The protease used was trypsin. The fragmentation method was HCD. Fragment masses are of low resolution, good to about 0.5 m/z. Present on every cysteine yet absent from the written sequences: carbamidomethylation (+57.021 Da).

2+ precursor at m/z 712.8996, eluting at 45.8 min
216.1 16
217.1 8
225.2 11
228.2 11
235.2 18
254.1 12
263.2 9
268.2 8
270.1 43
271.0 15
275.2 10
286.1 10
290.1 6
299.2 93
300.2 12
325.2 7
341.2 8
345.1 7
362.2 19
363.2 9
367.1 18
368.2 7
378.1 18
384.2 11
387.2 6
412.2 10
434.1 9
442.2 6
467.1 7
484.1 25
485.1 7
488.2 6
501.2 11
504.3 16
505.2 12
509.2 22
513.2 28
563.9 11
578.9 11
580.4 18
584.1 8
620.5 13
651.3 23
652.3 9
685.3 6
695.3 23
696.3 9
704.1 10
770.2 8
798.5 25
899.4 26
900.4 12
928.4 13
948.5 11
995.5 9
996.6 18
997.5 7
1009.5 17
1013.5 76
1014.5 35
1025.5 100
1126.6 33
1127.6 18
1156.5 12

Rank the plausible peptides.
ANLINTFAAFSKK
Match confidence: very strong, 99%
Not ruled out: nothing close

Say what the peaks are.
275.2 is y2, 299.2 is b3, 345.1 is y3-NH3, 362.2 is y3, 384.2 is a4, 412.2 is b4, 509.2 is b5-NH3 or y4, 563.9 is y10++, 580.4 is y5, 620.5 is y11++, 651.3 is y6, 652.3 is y6 iso1, 704.1 is precursor-H2O++, 798.5 is y7, 899.4 is y8 or b9-NH3, 995.5 is y9-H2O, 1013.5 is y9, 1014.5 is y9 iso1, 1126.6 is y10, 1127.6 is y10 iso1

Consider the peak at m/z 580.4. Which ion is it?
You are looking at y5 at m/z 580.4, which corresponds to the last 5 residues (AFSKK), charge 1+.

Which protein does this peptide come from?
Putative NAD(P)H nitroreductase YfhC (yfhC, O31571), residues 67 to 79.

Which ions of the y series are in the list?
y2, y3, y5, y6, y7, y9, y10 and y11.